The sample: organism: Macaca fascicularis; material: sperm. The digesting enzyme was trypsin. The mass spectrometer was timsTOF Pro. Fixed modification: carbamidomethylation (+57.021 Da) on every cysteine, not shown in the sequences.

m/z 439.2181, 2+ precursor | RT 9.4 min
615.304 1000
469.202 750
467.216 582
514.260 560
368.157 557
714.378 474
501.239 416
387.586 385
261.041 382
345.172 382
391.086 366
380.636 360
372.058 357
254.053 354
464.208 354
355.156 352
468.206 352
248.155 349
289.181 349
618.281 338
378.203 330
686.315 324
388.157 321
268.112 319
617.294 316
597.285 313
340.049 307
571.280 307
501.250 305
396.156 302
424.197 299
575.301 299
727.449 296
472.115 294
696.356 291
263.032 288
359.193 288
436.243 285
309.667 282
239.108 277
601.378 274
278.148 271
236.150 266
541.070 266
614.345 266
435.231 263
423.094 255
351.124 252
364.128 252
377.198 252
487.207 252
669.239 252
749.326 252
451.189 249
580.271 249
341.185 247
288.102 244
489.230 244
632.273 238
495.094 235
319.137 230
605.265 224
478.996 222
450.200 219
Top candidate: YVTHETK (confidence 95%)
Molecular formula: C39H60N10O13
Calculated monoisotopic mass: 876.4341 Da
Share of listed intensity explained: 15%
Backbone bonds with an ion: 4 of 6
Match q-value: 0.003
Cleavage: one end was not made by the enzyme
Peaks accounted for:
615.304,y5
514.260,y4
714.378,y6
501.250,b4
696.356,y6-H2O
359.193,y3-H2O
377.198,y3